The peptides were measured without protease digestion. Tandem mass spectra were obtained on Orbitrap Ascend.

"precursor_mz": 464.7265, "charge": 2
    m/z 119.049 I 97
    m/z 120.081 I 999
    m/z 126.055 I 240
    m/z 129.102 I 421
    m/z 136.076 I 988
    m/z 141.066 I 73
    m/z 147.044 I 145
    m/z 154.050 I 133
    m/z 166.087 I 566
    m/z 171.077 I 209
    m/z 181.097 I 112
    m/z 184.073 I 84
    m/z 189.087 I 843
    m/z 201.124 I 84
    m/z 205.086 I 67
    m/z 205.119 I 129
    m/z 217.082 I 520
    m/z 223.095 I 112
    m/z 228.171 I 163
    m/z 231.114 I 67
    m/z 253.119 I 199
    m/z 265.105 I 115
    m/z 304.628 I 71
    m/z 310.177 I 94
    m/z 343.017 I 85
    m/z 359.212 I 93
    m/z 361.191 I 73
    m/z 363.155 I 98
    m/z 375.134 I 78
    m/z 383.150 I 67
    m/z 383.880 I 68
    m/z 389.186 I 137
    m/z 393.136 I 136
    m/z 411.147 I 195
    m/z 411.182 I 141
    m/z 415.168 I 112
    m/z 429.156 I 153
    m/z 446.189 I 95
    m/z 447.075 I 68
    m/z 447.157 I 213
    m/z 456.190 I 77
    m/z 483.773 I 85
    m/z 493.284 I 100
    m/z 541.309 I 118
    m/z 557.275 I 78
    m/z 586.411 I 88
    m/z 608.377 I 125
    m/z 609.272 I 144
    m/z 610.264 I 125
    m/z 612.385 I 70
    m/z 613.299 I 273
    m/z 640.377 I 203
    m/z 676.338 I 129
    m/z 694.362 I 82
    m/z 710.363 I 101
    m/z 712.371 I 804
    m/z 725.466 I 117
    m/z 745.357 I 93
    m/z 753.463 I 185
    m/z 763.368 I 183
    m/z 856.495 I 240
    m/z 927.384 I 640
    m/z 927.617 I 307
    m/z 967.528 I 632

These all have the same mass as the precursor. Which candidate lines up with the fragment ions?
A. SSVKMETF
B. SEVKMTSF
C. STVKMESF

B, that is, SEVKMTSF. b and y ion matches: 2 for A, 7 for B and 5 for C.

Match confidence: 95%
Peak labels: {"y1": 166.087, "y2": 253.119, "y5": 613.299, "y6": 712.371, "b2": 217.082, "b6": 676.338, "b7": 763.368, "y6-H2O": 694.362, "b5-H2O": 557.275, "b7-H2O": 745.357, "a2": 189.087, "internal VKM": 359.212, "internal KMT": 361.191, "imm F": 120.081}